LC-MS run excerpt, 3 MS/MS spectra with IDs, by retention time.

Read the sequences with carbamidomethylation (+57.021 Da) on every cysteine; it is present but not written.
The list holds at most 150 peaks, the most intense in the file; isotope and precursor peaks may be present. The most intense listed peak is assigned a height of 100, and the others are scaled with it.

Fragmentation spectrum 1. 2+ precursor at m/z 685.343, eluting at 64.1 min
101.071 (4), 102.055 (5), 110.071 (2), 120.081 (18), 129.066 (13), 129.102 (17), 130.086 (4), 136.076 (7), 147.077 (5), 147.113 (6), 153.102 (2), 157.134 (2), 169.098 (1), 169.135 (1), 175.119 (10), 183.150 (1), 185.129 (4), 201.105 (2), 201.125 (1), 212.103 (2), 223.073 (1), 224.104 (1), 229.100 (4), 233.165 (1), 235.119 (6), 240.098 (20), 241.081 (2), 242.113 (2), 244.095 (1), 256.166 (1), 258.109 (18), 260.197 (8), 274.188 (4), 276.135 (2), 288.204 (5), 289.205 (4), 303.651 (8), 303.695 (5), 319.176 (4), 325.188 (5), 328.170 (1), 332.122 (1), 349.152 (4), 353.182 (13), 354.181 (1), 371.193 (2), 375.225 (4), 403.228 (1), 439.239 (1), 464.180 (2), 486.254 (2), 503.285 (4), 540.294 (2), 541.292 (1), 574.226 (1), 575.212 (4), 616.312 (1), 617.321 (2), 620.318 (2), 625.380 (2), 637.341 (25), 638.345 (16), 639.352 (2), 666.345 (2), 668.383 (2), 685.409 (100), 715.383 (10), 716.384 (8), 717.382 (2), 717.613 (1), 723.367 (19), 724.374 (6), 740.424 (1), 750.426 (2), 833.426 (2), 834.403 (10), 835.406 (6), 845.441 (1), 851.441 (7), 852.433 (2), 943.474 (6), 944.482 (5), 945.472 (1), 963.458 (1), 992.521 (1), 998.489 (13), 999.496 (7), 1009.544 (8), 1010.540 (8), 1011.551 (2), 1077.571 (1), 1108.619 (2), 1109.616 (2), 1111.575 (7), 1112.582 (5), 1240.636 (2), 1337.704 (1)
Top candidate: EQLFQGYQDLK with an M+1 precursor
Certainty: 0.99
Share of listed intensity explained: 40%
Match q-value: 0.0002
Protein: Diaminopimelate decarboxylase (IGS65_000180, A0AAX1K2E6)
Matched peaks:
b2-H2O 240.098
y6 723.367
imm(F) 120.081
b2 258.109
y1-H2O 129.102
b3-H2O 353.182
y8 998.489
y7-NH3 834.403
y2 260.197
imm(Y) 136.076
y7 851.441
y9 1111.575
y8 iso1 999.496
y6 iso1 724.374
y1 147.113
y7-NH3 iso1 835.406
a1 102.055
y9 iso1 1112.582
y3 375.225
y4 503.285
y1-NH3 130.086
imm(Q) 101.071
internal-QGY 349.152
b3 371.193
y4-NH3 486.254
y7-H2O 833.426
y5 666.345
internal-GYQD 464.180
internal-FQ 276.135
b2-NH3 241.081
y10^2 620.318
internal-QD 244.095

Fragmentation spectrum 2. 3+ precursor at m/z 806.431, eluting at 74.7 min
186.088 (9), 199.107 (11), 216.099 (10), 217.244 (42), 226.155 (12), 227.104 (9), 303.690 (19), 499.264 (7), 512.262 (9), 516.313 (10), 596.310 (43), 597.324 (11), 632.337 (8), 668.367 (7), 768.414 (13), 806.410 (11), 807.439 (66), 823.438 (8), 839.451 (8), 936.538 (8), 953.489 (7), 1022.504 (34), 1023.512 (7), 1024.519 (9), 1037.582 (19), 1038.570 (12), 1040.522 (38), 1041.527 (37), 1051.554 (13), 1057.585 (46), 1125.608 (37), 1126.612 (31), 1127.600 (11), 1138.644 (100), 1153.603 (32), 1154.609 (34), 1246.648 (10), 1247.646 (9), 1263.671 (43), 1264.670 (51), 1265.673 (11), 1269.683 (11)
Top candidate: RLPNWTANSIPETLLNPHNTK with an M+1 precursor
Certainty: 0.99
Share of listed intensity explained: 56%
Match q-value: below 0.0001
Protein: SAM-dependent methyltransferase TehB (tehB, A0AAX1K4Z2)
Matched peaks:
y11 iso1 1264.670
y5 596.310
y11 1263.671
b9 1040.522
a10 1125.608
b9 iso1 1041.527
b10 iso1 1154.609
b9-H2O 1022.504
b10 1153.603
a10 iso1 1126.612
y9 1037.582
b6 768.414
y11 iso2 1265.673
y11-NH3 1246.648
b9-NH3^2 512.262
y11-NH3 iso1 1247.646
b9-H2O iso2 1024.519
b7 839.451
y7 823.438
y11^2 632.337
y8 936.538
b9-H2O iso1 1023.512
y4 499.264
b8 953.489

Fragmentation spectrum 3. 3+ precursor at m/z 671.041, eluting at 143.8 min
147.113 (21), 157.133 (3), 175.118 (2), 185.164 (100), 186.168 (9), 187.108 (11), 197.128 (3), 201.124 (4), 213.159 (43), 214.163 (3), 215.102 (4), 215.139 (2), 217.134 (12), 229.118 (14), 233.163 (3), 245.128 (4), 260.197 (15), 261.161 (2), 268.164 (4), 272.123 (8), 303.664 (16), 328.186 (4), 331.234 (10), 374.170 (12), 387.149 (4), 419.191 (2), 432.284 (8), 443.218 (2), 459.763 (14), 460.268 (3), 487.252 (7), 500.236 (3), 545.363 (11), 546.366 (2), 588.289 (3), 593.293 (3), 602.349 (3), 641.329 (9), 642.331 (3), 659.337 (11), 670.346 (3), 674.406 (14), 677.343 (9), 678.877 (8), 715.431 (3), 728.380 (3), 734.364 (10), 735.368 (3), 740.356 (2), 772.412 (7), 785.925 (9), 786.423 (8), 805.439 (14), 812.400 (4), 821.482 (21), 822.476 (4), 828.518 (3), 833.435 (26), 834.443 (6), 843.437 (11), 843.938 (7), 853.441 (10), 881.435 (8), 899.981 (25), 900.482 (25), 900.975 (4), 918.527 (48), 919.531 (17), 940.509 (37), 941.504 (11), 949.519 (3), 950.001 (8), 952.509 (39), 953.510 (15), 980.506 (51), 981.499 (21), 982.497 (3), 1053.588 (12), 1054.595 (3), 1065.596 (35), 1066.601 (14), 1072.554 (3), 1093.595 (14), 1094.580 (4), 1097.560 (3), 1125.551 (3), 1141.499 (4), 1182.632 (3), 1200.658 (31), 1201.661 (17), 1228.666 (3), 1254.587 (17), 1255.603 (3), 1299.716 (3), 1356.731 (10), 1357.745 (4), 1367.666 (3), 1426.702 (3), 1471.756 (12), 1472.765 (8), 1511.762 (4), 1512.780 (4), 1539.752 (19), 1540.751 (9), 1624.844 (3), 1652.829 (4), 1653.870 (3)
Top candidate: IVLDVDGVFLPFELTAIK plus a sodium ion in place of a proton (+21.982 Da), site not determined
Certainty: 0.90
Protein: Preprotein translocase subunit YajC (yajC, A0AAX1K299)
Matched peaks:
a2 185.164
b9 980.506
y8 918.527
b2 213.159
a9 952.509
y17-H2O^2 940.509
a10 1065.596
b8 833.435
y16^2 iso1 900.482
y16^2 899.981
y7 821.482
y1 147.113
y8 iso1 919.531
y2 260.197
a9 iso1 953.510
y8^2 459.763
internal-LD 229.118
y6 674.406
a10 iso1 1066.601
b10 1093.595
a8 805.439
internal-PF-CO 217.134
internal-PFE 374.170
y13 1471.756
internal-DV-CO 187.108
y5 545.363
b6-H2O 659.337
y15^2 843.437
y3 331.234
b7 734.364
y14^2 785.925
a2 iso1 186.168
b6 677.343
y13 iso1 1472.765
y4 432.284
y14^2 iso1 786.423
y15^2 iso1 843.938
internal-LPFE 487.252
b8 iso1 834.443
internal-PF 245.128
internal-LD-CO 201.124
internal-VLD 328.186
internal-DV 215.102
internal-LT-H2O 197.128
y8^2 iso1 460.268
internal-FL-CO 233.163
y17^2 949.519
b7 iso1 735.368
b2 iso1 214.163
y5 iso1 546.366
internal-FL 261.161
internal-LT 215.139

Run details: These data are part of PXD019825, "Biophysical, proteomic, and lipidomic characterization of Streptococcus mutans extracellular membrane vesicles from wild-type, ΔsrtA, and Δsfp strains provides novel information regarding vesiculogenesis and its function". The sample under study is from Streptococcus mutans serotype C. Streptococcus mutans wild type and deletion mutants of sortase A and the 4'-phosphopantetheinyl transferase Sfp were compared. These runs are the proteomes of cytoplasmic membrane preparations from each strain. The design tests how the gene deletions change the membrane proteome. The sample: material: cytoplasmic membrane; medium: Terleckyj defined medium; genotype: wild type. Protease: trypsin. Instrument of acquisition: Q Exactive HF.